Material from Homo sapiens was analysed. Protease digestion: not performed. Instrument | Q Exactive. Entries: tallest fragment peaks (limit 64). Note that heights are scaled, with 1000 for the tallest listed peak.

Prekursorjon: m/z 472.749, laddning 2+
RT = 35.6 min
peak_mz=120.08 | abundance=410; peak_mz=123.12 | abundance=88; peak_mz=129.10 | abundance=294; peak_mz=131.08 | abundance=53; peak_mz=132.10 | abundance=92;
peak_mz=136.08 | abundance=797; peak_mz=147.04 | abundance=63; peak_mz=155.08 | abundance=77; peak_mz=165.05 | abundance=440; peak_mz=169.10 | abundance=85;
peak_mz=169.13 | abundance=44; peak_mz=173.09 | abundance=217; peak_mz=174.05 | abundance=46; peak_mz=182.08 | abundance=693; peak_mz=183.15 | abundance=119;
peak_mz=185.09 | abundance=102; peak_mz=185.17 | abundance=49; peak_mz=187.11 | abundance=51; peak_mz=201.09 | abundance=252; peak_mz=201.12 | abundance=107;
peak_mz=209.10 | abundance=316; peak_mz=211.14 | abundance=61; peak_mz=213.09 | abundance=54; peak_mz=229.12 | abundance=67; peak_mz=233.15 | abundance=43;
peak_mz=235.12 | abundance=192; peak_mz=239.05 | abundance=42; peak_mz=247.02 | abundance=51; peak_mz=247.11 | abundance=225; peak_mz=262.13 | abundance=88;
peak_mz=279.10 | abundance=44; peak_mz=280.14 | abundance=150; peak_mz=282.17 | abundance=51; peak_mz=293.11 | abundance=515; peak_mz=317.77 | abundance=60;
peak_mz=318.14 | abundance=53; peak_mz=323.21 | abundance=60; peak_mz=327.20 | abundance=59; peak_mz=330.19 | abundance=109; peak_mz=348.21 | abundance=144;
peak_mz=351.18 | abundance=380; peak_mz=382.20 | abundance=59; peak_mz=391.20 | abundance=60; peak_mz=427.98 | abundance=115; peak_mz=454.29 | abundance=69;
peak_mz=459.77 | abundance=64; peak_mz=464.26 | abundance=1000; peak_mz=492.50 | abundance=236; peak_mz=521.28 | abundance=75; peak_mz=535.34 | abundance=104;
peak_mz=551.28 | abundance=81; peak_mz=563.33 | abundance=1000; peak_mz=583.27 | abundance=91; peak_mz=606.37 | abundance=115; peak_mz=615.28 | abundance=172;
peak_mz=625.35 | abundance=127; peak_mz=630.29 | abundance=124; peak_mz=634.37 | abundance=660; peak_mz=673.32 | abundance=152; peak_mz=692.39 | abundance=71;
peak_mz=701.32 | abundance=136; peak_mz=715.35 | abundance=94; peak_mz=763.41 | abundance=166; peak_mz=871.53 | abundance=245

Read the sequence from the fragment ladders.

For the precursor at m/z 472.749 in charge state 2+, the neutral mass is 943.483 Da.

b ions in order from the N-terminus, measured from a proton (1.007):
b2 209.10: +208.09 = possibly A + H
b3 280.14: +71.04 = A
b4 351.18: +71.04 = A
b5 464.26: +113.08 = L/I
b6 563.33: +99.07 = V
b7 634.37: +71.04 = A
b8 763.41: +129.04 = E
Gap from the last b ion to MH+ - H2O: 163.07 = Y

So far the sequence reads [gap 208.09]AALVAEY, with masses in place of the unread parts. I and L are not distinguished.

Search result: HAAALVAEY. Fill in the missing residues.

The gap of 208.09 is HA, calculated 208.096.
The whole peptide comes to 943.476 Da, against 943.483 measured.

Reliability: 99%
Assignments:
182.08	y1+
209.10	b2+
280.14	b3+
351.18	b4+
464.26	b5+
563.33	b6+
282.17	b6++
634.37	b7+
763.41	b8+
293.11	y2-H2O+
262.13	b3-H2O+
535.34	a6+
606.37	a7+
173.09	internal AE-CO
201.09	internal AE
327.20	internal AAAL
136.08	immonium Y